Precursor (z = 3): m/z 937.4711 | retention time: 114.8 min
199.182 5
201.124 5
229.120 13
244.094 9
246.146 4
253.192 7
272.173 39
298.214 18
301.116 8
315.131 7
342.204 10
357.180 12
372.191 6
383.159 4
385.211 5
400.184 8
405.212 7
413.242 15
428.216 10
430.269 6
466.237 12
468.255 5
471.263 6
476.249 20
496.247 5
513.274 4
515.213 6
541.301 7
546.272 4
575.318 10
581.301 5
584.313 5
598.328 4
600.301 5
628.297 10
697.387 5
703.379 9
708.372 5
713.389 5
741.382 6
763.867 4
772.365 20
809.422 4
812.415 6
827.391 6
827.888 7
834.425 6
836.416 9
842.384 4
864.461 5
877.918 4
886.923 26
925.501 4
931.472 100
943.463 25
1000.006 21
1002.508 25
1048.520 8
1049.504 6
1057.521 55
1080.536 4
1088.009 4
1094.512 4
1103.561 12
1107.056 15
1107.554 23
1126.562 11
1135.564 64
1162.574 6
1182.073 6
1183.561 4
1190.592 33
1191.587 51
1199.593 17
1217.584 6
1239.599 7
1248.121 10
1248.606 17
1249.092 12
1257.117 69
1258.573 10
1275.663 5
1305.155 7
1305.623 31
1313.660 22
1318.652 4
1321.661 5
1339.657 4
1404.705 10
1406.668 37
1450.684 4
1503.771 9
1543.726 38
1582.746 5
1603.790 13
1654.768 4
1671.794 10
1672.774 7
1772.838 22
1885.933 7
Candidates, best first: {"ALIDQGVDIITQHTDSTAPMQVATER": "99%"}
Modified residues: none
Calculated monoisotopic mass: 2809.3916 Da
Mass error: -0.1 ppm
Explained intensity: 72%
Neutral mass: 2809.391 Da
Interpreted peaks:
201.124 → int. ID-CO
229.120 → int. ID
244.094 → int. DQ
298.214 → b3
301.116 → int. DQG
342.204 → int. LID
357.180 → int. IDQ
385.211 → int. GVDI
400.184 → int. DQGV
405.212 → y3
413.242 → b4
466.237 → y8++
476.249 → y4
541.301 → b5
575.318 → y5
581.301 → b6-NH3
598.328 → b6
697.387 → b7
703.379 → y6
772.365 → y14++
812.415 → b8
827.391 → y15-H2O++
827.888 → y15-NH3++
834.425 → y7
877.918 → y16-H2O++
886.923 → y16++
925.501 → b9
931.472 → y8
943.463 → y17++
1000.006 → y18++
1002.508 → y9
1048.520 → y19-H2O++
1057.521 → y19++
1103.561 → y10
1107.056 → y20++
1107.554 → y20++ isotope
1126.562 → y21-H2O++
1135.564 → y21++
1190.592 → y11
1199.593 → y22++
1248.606 → y23-NH3++
1257.117 → y23++
1305.623 → y12
1313.660 → y24++
1318.652 → b25++
1406.668 → y13
1543.726 → y14
1603.790 → b15-NH3
1654.768 → y15-NH3
1671.794 → y15
1772.838 → y16
1885.933 → y17

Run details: Digest: trypsin. Analysis was carried out on Q Exactive.